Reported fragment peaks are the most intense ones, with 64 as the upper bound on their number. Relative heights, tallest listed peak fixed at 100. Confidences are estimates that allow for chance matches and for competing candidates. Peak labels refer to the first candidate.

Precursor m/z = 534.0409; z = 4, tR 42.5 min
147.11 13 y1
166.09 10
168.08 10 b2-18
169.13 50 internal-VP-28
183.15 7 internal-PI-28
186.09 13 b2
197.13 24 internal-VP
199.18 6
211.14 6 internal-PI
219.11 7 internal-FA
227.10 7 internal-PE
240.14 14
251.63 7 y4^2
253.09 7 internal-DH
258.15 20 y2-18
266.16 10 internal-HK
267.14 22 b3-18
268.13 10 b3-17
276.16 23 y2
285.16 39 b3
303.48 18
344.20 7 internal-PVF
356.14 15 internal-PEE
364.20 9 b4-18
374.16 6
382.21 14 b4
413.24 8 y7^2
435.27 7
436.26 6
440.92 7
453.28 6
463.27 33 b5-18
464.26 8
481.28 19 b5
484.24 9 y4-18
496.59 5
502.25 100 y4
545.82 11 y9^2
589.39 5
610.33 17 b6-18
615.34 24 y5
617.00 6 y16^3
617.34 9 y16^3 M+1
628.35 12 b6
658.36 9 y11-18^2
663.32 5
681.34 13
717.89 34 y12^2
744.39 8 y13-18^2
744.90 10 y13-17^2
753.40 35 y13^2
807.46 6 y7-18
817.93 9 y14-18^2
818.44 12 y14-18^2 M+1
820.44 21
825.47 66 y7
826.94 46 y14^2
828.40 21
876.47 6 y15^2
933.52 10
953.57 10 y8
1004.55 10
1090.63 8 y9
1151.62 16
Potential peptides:
1. QGVPVFATQDHKPILPEEK (confident)
Mods: none
Elemental formula: C97H153N25O29
Theoretical neutral mass: 2132.1266 Da
Error: +3.7 ppm
Backbone bonds with an ion: 13 of 18
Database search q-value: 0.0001
Observed mass: 2132.134 Da
Order not fixed by the main ion series: Q1-G2, T8-D10, P13-I14, P16-E17

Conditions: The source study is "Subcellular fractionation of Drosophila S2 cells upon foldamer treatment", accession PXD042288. Material from Drosophila melanogaster was analysed. Sample details: material: cultured cells; medium: Schneider's Drosophila medium; time: 48 h. Proteolysis was carried out with trypsin. Instrument = Q Exactive HF; fragmentation = HCD.